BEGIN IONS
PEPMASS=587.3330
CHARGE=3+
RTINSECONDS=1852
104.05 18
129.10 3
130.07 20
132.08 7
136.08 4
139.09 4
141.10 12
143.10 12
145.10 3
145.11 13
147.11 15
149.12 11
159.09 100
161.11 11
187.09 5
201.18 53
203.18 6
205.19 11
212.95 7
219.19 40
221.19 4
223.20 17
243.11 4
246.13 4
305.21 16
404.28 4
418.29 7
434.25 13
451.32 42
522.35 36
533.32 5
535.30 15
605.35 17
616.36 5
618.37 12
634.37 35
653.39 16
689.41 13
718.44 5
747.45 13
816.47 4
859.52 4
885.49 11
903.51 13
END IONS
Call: [+304.2054]-ETVLSSWMAK[+304.2054]
Probability correct: 0.99
Modified residues: an iTRAQ 8-plex tag on the N-terminus and an iTRAQ 8-plex tag on K10 | Calculated monoisotopic mass: 1758.9800 Da | Mass error: -1.6 ppm | Share of listed intensity explained: 49% | Backbone bonds with an ion: 7 of 9 | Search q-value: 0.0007
What each peak is: 451.32 = y1, 522.35 = y2, 653.39 = y3, 434.25 = b1, 535.30 = b2, 634.37 = b3, 747.45 = b4, 616.36 = b3-H2O, 816.47 = b5-H2O, 903.51 = b6-H2O, 104.05 = Imm-M, 159.09 = Imm-W, 305.21 = tag ion

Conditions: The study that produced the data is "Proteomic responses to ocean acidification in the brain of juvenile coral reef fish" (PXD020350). Organism(s): Acanthochromis polyacanthus. The study examines how elevated CO2 (short-term, long-term developmental and inter-generational exposure) affects the brain proteome of 5-week-old juvenile spiny damselfish whose parents were either behaviourally sensitive or tolerant to elevated CO2. Pools of three brains per treatment and parental phenotype were labelled with iTRAQ 8-plex, giving two experiments (two family lines) each mixing four CO2 treatments for two parental phenotypes. Experimental condition: material: whole brain; time: juvenile, 5 weeks old; extract: protein, tryptic peptides, SCX fractionated; mixed channels: control and elevated CO2 (short-term, long-term, inter-generational) for sensitive and tolerant parental phenotypes. Protein cleavage by trypsin. The measurements were made on Q Exactive HF.